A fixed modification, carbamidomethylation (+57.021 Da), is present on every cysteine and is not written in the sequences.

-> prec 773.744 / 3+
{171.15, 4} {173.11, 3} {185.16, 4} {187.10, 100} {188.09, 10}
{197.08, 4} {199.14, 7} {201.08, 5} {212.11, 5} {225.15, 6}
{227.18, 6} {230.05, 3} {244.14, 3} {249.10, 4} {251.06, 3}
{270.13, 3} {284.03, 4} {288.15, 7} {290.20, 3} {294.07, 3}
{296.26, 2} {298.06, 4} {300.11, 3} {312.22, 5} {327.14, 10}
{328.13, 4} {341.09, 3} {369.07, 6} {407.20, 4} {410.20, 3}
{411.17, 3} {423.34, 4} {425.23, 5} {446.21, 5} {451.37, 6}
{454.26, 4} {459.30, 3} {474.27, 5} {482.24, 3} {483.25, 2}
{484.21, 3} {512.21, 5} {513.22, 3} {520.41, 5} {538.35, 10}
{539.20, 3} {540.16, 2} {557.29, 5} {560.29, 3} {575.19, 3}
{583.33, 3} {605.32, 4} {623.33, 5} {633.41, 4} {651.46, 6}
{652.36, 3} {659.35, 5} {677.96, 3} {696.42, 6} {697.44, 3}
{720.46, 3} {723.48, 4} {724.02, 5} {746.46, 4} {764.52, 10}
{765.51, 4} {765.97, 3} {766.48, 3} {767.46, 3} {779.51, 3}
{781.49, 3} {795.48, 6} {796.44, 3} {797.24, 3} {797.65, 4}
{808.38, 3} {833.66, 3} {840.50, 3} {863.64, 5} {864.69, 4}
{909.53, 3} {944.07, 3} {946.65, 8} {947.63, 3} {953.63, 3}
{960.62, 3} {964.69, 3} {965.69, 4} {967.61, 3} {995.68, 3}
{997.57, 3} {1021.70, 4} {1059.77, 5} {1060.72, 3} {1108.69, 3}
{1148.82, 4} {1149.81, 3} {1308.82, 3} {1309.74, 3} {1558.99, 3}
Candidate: LLSHSLLVTLACHLPNDFTPA [99%]
Modifications: only the fixed ones | Observed mass: 2318.210 Da | Termini: one end was not made by the enzyme | Stretches of unproven order: S3-H4, L10-A11, P15-F18, P20-A21
Fragment annotation: 187.10 (y2), 227.18 (b2), 288.15 (y3), 296.26 (b3-H2O), 451.37 (b4), 538.35 (b5), 539.20 (b5 iso1), 633.41 (b6-H2O), 651.46 (b6), 723.48 (b13 2+), 746.46 (b7-H2O), 764.52 (b7), 765.51 (b7 iso1), 863.64 (b8), 946.65 (b9-H2O), 947.63 (b9-H2O iso1), 964.69 (b9), 1148.82 (b11), 1149.81 (b11 iso1), 1308.82 (b12), 1309.74 (b12 iso1), 1558.99 (b14)

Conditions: For digestion, trypsin was used. The fragments were produced by HCD. MS2 resolution: low (0.5 m/z tolerance).